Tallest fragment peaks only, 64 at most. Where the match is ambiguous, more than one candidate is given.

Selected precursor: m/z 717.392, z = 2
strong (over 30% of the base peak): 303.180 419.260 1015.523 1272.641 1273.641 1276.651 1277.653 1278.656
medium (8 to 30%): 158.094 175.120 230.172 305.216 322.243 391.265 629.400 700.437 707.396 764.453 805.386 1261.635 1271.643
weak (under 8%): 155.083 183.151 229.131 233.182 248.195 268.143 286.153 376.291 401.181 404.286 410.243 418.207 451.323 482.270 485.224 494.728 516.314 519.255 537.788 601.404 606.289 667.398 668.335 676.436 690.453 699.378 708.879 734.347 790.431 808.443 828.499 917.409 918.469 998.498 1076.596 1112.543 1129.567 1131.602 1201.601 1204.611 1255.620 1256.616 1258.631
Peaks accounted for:
ion	m/z
y1	175.120
y3	303.180
y4	418.207
y5	519.255
y6	606.289
y7	734.347
y8	805.386
y9	918.469
y10	1015.523
b1	419.260
b2	516.314
b3	629.400
b4	700.437
b5	828.499
b8	1131.602
y1-NH3	158.094
y2-NH3	229.131
y3-NH3	286.153
y4-NH3	401.181
y10-NH3	998.498
a1	391.265
a3	601.404
precursor-NH3++	708.879
internal-PIAQ	410.243
cleaved tag	305.216
Shortlist: {"[TMTpro]-NPIAQSTDGAR": "99%"}
Modifications: a TMTpro tag on the N-terminus | Intensity explained: 47% | From protein: F-box/SPRY domain-containing protein 1 (Fbxo45, Q8K3B1) | Protein positions: 135-145 | Species: Mus musculus | Measured neutral mass: 1432.769 Da | Stretches of unproven order: G9-A10
Probable second peptide in the scan: [TMTpro]-VSSETHQGPGTPESK[TMTpro]/3 at m/z 717.06, with y1 451.323, y3 667.398, b4 707.396, y4 764.453, b5 808.443, y8 1076.596

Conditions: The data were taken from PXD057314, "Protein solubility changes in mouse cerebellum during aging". Sample organism: Mus musculus. Recorded for this sample: run type: fraction series; material: cerebellum; fraction: 54. Cleaved with trypsin. The peptide ions were fragmented by HCD; the mass spectrometer was Orbitrap Exploris 480.